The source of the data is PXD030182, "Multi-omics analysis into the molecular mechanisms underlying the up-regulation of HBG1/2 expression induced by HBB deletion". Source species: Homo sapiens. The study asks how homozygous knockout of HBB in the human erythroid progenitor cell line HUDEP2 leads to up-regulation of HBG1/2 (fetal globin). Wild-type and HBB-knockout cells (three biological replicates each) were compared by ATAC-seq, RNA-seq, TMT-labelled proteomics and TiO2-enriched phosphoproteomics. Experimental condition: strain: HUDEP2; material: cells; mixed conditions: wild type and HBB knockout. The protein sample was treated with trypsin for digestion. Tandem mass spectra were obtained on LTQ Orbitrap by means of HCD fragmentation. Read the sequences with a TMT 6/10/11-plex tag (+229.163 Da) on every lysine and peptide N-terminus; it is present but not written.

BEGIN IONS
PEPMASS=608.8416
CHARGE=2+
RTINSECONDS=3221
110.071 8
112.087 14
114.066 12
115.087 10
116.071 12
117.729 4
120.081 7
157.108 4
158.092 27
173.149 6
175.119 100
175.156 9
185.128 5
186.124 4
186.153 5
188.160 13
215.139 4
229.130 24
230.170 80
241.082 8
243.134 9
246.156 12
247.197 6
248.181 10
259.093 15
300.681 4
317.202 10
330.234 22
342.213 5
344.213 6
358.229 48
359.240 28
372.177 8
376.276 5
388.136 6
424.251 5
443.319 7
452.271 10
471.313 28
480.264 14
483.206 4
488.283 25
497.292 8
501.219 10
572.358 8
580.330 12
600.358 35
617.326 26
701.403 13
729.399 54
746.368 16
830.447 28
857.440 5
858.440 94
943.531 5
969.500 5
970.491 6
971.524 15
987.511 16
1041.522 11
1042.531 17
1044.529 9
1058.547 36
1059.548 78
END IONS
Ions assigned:
175.119,y1 +R
246.156,y2 +A
359.240,y3 +I
488.283,y4 +E
617.326,y5 +E
746.368,y6 +E
358.229,b1 +Q
471.313,b2 +L
600.358,b3 +E
729.399,b4 +E
858.440,b5 +E
971.524,b6 +I
157.108,y1-H2O
158.092,y1-NH3
229.130,y2-NH3
342.213,y3-NH3
330.234,a1
443.319,a2
572.358,a3
701.403,a4
830.447,a5
943.531,a6
185.128,int IA
215.139,int LE-CO
241.082,int EE-H2O
243.134,int LE
259.093,int EE
372.177,int LEE
388.136,int EEE
501.219,int LEEE
112.087,imm(R-NH3)
230.170,cleaved tag
Candidate sequences:
  QLEEEIAR, probability 0.99
Mods: only the fixed ones; Elemental formula: C49[13C]4H90N13[15N]O18; Theoretical neutral mass: 1215.6662 Da; Error: +2.0 ppm; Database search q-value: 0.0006; Taxon: Homo sapiens